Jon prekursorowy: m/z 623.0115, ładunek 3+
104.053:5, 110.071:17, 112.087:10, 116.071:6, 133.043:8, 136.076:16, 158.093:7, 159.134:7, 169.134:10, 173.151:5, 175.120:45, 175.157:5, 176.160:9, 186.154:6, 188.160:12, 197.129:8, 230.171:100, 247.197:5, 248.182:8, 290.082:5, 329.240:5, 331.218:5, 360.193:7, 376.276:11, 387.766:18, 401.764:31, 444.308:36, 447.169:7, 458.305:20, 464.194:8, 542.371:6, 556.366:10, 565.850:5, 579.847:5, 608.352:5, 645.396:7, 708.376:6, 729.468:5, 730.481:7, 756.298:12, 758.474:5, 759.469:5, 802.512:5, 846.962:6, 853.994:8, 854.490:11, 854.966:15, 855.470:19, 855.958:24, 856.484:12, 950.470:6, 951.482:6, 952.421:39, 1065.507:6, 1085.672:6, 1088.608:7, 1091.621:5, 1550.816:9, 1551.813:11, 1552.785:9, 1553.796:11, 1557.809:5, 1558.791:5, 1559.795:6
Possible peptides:
1) [TMT6plex]-TK[TMT6plex]NIPVYEC[Carbamidomethyl]ER [0.99]
Modifications: a TMT 6/10/11-plex tag on the N-terminus, a TMT 6/10/11-plex tag on K2 and carbamidomethylation on C9
Molecular formula: C76[13C]8H137N19[15N]2O24S
Monoisotopic mass: 1866.0075 Da
Mass error: +2.8 ppm
Intensity explained: 45%
Bond coverage: 6 of 10
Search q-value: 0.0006
Observed mass: 1866.013 Da
Labelled peaks:
  230.171 cleaved tag
  175.120 y1
  952.421 y7
  401.764 b3²⁺
  458.305 b4²⁺
  136.076 immonium Y
  756.298 y5
  112.087 immonium R-NH3
  556.366 b6²⁺
  464.194 y3
  133.043 immonium C(cam)
  158.093 y1-NH3
  447.169 y3-NH3
  360.193 internal PVY
  1065.507 y8
  846.962 b10²⁺
  331.218 b1

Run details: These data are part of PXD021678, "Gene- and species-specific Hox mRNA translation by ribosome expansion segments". The sample comes from Mus musculus. Sample details: strain: C3H/10T1/2; material: cell lysate; extract: 4xS1m aptamer RNA pulldown, RNase A eluate. The peptides come from proteins digested with trypsin. The spectra come from LTQ Orbitrap Elite, and fragmentation was by HCD.